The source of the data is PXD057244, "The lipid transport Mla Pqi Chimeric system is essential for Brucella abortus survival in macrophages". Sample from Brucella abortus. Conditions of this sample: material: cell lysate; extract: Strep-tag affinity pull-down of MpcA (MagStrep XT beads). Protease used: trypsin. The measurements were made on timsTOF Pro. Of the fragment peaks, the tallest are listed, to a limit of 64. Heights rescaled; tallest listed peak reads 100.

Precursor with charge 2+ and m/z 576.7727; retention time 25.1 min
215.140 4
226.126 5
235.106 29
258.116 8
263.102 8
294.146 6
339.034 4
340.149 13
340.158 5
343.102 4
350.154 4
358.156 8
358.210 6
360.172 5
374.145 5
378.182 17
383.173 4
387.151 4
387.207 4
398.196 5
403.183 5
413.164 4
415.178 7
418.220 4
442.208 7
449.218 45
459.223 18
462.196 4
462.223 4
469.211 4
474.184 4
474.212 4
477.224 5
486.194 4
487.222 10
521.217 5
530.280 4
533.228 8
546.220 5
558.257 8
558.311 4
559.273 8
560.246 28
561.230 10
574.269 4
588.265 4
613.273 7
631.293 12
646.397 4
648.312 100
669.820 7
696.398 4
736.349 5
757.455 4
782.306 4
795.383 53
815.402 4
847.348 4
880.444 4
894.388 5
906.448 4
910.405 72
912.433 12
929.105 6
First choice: ELDFAQAC[Carbamidomethyl]AK
Certainty: secure, 99%
Other possibilities: none found
Formula: C49H77N13O17S | Precursor mass error: +2.4 ppm | Share of listed intensity explained: 63% | Cleavages seen: 5 of 9 | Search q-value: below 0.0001 | Organism: Brucella abortus | Residues the ladder does not order: E1-L2, A5-Q6, C8-K10
Matched peaks: y(6) (648.312); y(8) (910.405); y(7) (795.383); y(4) (449.218); internal-DF-CO (235.106); y(5)-NH3 (560.246); y(3) (378.182); b(3)-H2O (340.149); y(6)-NH3 (631.293); b(4)-H2O (487.222); b(3) (358.156); internal-DF (263.102); b(5)-H2O (558.257); y(3)-H2O (360.172); y(7)^2+ (398.196); internal-DFAQ (462.196); a(2) (215.140)